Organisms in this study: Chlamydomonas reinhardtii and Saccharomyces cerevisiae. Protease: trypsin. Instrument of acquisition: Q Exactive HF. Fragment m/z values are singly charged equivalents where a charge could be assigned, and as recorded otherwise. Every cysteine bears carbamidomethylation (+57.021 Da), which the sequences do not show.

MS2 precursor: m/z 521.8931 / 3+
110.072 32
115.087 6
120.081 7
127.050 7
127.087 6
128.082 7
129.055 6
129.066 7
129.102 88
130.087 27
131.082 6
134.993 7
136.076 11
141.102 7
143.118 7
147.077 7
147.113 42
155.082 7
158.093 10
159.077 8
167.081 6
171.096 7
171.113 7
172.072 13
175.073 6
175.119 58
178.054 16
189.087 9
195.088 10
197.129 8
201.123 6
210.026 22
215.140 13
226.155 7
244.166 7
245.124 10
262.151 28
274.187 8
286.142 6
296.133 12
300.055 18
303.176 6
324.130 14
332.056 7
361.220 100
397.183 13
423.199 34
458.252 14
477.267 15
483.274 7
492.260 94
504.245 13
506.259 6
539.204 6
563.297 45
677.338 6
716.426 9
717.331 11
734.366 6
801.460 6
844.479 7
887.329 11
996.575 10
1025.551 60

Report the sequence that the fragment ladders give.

With a charge of 3+, the precursor at m/z 521.8931 amounts to 1562.657 Da as a neutral molecule.

Reading the y ions from the C-terminus, with water plus a proton (19.018) as the start:
y1 175.119: +156.101 = R
y2 262.151: +87.032 = S
y3 361.220: +99.069 = V
y4 492.260: +131.040 = M
y5 563.297: +71.037 = A
y6 677.338: +114.041 = N
y7 734.366: +57.028 = G
Final y -> MH+: 829.30 = a gap that this step does not resolve

From a start of one proton (1.007), the b ions read from the N-terminal end:
b2 159.077: +158.070 = a gap consistent with A + S, or G + T
b3 296.133: +137.056 = H
b4 397.183: +101.050 = T
b 887.329: +490.146 = a gap that this step does not resolve

Between the cleavages of b 397.183 and y 734.366, by the precursor mass: 433.12 = a gap that this step does not resolve

Reading, N- to C-terminus: (158.070 Da)HT(433.12 Da)GNAMVSR (unresolved stretches are given as masses).

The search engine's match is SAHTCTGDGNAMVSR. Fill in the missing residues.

158.070 = SA (calculated 158.069)
433.12 = C(cam)TGD (calculated 433.127)
Peptide mass: 1562.657 Da (calculated).

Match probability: 99%
Interpreted peaks: 110.072 imm H, 131.082 a2, 158.093 y1-NH3, 159.077 b2, 172.072 internal GN, 175.119 y1, 245.124 y2-NH3, 262.151 y2, 296.133 b3, 361.220 y3, 397.183 b4, 492.260 y4, 539.204 b5-H2O, 563.297 y5, 677.338 y6, 717.331 y7-NH3, 734.366 y7, 887.329 b9